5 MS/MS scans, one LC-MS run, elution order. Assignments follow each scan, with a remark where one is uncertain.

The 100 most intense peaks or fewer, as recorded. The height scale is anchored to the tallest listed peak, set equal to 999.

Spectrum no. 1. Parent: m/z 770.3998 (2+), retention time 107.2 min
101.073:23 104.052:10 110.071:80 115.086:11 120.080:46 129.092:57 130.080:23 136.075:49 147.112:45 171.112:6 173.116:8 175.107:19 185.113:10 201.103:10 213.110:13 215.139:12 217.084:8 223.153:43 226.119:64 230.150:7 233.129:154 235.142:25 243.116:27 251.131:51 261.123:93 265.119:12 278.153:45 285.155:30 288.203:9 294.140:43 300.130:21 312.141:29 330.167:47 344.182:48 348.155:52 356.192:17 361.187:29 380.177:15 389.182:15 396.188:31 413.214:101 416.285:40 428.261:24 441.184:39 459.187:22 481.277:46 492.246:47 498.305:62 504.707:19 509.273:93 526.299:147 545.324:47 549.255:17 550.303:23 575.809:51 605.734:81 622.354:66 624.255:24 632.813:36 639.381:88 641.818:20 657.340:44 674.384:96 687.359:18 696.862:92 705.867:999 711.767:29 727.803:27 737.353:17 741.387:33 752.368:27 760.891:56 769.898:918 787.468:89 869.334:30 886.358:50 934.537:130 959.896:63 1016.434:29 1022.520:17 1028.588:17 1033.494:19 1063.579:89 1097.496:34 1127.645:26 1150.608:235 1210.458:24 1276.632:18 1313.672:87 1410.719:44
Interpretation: GAPYSEFIEELRK isolated at M+1 (confidence 0.99)
Ions assigned:
120.080	immonium F
136.075	immonium Y
147.112	y1
217.084	internal-SE
226.119	b3
233.129	internal-PY-CO
261.123	internal-PY
348.155	internal-PYS
361.187	a4
389.182	b4
575.809	y9²⁺
657.340	y10²⁺
674.384	y5
696.862	y11-H2O²⁺
705.867	y11²⁺
737.353	internal-PYSEFI
741.387	y12²⁺
760.891	prec-H2O²⁺
769.898	prec²⁺
787.468	y6
934.537	y7
1063.579	y8
1150.608	y9
1313.672	y10
1410.719	y11

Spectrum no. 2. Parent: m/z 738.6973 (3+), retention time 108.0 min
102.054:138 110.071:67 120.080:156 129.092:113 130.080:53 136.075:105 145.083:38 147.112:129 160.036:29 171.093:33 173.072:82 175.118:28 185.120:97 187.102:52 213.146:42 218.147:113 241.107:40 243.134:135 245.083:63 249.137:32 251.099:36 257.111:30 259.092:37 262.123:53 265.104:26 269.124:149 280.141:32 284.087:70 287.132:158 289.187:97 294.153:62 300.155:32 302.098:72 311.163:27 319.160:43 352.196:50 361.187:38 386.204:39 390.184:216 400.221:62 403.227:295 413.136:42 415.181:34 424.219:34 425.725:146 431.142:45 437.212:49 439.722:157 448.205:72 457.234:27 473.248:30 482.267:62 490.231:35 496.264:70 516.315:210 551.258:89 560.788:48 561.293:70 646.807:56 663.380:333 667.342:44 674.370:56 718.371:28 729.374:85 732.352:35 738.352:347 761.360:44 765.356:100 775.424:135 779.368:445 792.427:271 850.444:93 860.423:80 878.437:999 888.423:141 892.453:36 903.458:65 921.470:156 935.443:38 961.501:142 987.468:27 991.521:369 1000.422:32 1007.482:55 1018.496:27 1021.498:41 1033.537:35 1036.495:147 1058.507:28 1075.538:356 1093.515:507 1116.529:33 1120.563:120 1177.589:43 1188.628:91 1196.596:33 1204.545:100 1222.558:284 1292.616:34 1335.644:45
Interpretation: unknown

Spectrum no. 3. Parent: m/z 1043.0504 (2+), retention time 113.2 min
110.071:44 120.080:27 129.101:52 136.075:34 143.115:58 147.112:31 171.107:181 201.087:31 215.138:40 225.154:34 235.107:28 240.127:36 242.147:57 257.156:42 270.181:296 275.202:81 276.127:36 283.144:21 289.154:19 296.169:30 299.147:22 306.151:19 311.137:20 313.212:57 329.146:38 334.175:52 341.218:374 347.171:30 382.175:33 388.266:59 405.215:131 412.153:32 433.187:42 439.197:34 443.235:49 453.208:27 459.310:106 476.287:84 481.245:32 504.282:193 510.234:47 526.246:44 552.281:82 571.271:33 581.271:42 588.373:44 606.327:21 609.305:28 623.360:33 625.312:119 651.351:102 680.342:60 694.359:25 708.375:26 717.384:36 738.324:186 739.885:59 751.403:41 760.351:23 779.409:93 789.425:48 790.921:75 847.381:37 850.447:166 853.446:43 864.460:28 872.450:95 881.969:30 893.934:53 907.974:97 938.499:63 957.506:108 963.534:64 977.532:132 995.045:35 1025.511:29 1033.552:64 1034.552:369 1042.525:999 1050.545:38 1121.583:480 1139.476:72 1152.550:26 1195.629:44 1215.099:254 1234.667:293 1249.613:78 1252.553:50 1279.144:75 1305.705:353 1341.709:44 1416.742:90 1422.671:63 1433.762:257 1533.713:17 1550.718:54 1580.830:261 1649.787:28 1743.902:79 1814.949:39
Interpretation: AVVAYFQALSGPEYEALKK isolated at M+1 (confidence 0.90)
Ions assigned:
120.080	immonium F
129.101	y1-H2O
136.075	immonium Y
147.112	y1
201.087	internal-EA
235.107	internal-AY
270.181	b3
283.144	internal-YF-CO
311.137	internal-YF
334.175	internal-VAY
341.218	b4
347.171	internal-FQA
382.175	internal-AYF
439.197	internal-YFQ
476.287	a5
481.245	internal-VAYF
504.282	b5
510.234	internal-AYFQ
588.373	y5
623.360	a6
651.351	b6
708.375	y13-H2O²⁺
717.384	y13²⁺
779.409	b7
790.921	y14²⁺
850.447	b8
872.450	y15²⁺
907.974	y16²⁺
957.506	y17²⁺
963.534	b9
977.532	y8
1033.552	prec-H2O²⁺
1034.552	y9
1121.583	y10
1234.667	y11
1305.705	y12
1416.742	y13-NH3
1433.762	y13
1580.830	y14
1743.902	y15
1814.949	y16

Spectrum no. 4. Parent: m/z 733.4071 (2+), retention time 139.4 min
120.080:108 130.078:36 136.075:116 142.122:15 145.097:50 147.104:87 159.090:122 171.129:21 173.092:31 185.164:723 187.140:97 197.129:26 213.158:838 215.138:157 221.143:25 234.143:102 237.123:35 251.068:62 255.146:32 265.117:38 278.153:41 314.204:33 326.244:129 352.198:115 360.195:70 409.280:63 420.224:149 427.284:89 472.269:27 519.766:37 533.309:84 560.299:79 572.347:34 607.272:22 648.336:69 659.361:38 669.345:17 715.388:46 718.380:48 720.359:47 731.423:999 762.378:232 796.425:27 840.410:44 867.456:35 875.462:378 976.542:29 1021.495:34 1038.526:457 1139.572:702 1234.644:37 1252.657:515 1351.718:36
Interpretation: LVITYLNDLWSK isolated at M+1 (confidence 0.99)
Ions assigned:
136.075	immonium Y
159.090	immonium W
185.164	a2
197.129	internal-IT-H2O
213.158	b2
215.138	internal-IT
234.143	y2
237.123	internal-TY-CO
265.117	internal-TY
326.244	b3
409.280	b4-H2O
420.224	y3
519.766	y8²⁺
533.309	y4
572.347	b5-H2O
648.336	y5
762.378	y6
875.462	y7
1021.495	y8-NH3
1038.526	y8
1139.572	y9
1234.644	y10-H2O
1252.657	y10
1351.718	y11

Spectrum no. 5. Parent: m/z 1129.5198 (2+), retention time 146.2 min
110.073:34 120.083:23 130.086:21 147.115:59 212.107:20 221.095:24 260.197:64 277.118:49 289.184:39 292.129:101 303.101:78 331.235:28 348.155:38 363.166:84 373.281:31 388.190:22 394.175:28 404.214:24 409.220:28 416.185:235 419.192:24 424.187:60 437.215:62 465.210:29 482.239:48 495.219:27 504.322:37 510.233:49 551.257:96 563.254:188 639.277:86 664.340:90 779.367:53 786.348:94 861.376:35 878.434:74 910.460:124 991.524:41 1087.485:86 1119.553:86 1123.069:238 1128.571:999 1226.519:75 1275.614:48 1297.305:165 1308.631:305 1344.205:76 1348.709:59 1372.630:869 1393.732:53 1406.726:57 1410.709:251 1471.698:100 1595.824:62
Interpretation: GYAAFEFVP(+15.99)GTC(+45.99)DYMIVAIK isolated at M+1 (confidence 0.75); alternatively GYAAFEFVPGTC(+45.99)DYM(+15.99)IVAIK isolated at M+1 (confidence 0.25)
The peaks do not settle the modification site.
Ions assigned for the leading candidate:
120.083	immonium F
130.086	y1-NH3
147.115	y1
260.197	y2
292.129	b3
331.235	y3
348.155	internal-AFE
363.166	b4
419.192	internal-AAFE
424.187	internal-FEF
482.239	a5
510.233	b5
639.277	b6
786.348	b7
1372.630	y12
1471.698	y13

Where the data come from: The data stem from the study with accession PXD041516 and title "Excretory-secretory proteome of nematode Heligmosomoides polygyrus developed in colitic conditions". The biological material was derived from Heligmosomoides polygyrus bakeri. The sample: material: excretory-secretory products; time: L4 stage (6 days post infection). Digestion protease: trypsin. Instrument = LTQ Orbitrap Elite.